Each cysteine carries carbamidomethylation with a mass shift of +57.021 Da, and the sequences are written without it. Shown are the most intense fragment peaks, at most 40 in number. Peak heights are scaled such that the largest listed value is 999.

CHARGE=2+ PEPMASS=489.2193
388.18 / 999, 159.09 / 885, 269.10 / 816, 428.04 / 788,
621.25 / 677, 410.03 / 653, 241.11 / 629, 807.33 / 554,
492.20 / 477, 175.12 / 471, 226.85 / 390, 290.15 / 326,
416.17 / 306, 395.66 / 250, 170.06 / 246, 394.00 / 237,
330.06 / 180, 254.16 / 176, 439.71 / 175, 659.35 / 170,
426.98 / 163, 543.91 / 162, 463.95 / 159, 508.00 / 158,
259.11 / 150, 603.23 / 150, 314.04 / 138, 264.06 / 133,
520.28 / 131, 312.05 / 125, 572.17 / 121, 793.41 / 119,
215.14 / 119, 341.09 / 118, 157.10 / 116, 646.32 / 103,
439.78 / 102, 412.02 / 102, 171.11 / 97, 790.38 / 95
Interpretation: GLWESDDR
Confidence in the match: 0.99
PTMs: none; Precursor error: -1.0 ppm; Cleavages seen: 5 of 7; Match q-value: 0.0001; Observed mass: 976.424 Da; Residues whose order the peaks leave open: G1-L2, S5-D6
Peak identities: {"159.09": "immonium W", "171.11": "b2+", "175.12": "y1+", "290.15": "y2+", "395.66": "y6-NH3++", "492.20": "y4+", "603.23": "y5-H2O+", "621.25": "y5+", "807.33": "y6+"}

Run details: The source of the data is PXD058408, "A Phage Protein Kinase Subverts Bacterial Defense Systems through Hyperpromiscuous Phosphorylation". The material is from Escherichia coli. The study asks how the T7 phage kinase (T7K, gene 0.7) counteracts bacterial defences, using phosphoproteomics of E. coli infected with wild-type T7 and kinase mutants, other phages, or carrying defence systems. The design includes uninfected controls, kinase knockout and catalytic-dead T7 mutants, time courses, and three biological replicates per infection state. For digestion, trypsin was used. Ion dissociation was performed by HCD.